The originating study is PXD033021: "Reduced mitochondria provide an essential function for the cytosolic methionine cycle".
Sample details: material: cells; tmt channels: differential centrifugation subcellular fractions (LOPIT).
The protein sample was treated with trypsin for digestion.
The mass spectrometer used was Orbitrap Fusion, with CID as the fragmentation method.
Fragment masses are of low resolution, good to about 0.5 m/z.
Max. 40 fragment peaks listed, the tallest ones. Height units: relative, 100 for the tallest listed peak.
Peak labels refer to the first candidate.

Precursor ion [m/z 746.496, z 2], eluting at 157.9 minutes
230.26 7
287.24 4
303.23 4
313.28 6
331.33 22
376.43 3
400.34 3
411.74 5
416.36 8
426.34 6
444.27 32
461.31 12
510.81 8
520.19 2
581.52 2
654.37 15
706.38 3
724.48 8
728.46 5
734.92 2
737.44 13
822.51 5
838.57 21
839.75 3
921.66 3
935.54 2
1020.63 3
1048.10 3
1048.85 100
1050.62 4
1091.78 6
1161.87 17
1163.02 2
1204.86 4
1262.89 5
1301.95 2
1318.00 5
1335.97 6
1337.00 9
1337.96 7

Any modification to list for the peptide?
Yes. Reportable: a TMT 6/10/11-plex tag on the N-terminus.

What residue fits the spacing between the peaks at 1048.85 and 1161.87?
Delta = 113.02; match: leucine or isoleucine (L/I) (residue mass 113.08).

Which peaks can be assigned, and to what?
y8 838.57, y10 +PL 1048.85, y11 +L 1161.87, y11++ 581.52, b1 +[TMT6plex]-T 331.33, b2 +L 444.27, b4 +PL 654.37, b6 +PA 822.51, b7 +V 921.66, b8 +V 1020.63, b9 +A 1091.78, b10 +L 1204.86, b11 +L 1318.00, y7-NH3 724.48, b2-H2O 426.34, a1 303.23, a2 416.36, prec-H2O++ 737.44, y8 isotope 839.75, y11 isotope 1163.02

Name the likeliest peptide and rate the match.
[TMT6plex]-TLPLPAVVALLR
Conf.: secure
Close rivals: none in contention

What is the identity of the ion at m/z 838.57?
The identity of the m/z 838.57 peak is y8: the last 8 residues (PAVVALLR), charge 1+.

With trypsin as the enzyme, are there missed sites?
No.